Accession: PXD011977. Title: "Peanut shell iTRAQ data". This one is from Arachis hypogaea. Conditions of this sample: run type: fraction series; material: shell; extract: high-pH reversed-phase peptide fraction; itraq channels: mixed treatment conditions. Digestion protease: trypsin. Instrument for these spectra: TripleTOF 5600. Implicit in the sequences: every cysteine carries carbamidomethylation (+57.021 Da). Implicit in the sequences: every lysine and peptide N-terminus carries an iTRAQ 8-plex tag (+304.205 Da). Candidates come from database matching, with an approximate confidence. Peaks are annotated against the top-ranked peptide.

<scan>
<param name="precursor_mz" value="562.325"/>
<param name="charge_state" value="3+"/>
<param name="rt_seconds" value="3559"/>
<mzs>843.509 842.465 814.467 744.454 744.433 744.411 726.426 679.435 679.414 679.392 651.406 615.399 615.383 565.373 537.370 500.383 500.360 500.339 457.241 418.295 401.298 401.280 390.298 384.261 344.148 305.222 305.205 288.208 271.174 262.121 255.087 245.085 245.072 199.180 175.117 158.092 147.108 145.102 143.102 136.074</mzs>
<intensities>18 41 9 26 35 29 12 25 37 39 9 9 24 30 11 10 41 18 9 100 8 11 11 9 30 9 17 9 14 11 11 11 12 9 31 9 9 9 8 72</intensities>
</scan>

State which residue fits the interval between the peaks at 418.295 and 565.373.
Difference 147.078, in line with phenylalanine (F) (residue mass 147.068).

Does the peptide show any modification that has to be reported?
No reportable modification.

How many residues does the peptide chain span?
Residues: 11.

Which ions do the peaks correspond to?
418.295	b1
136.074	imm. Y
842.465	b4
500.360	y4
679.414	b3
744.433	y6
175.117	y1
565.373	b2
344.148	internal VED
615.383	y5
843.509	y7
271.174	y2-NH3
726.426	y6-H2O
401.280	y3
390.298	a1
262.121	internal FN
537.370	a2
158.092	y1-NH3
384.261	y3-NH3
288.208	y2
651.406	a3

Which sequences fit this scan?
IFNYVEDVLIR (prob. 0.99)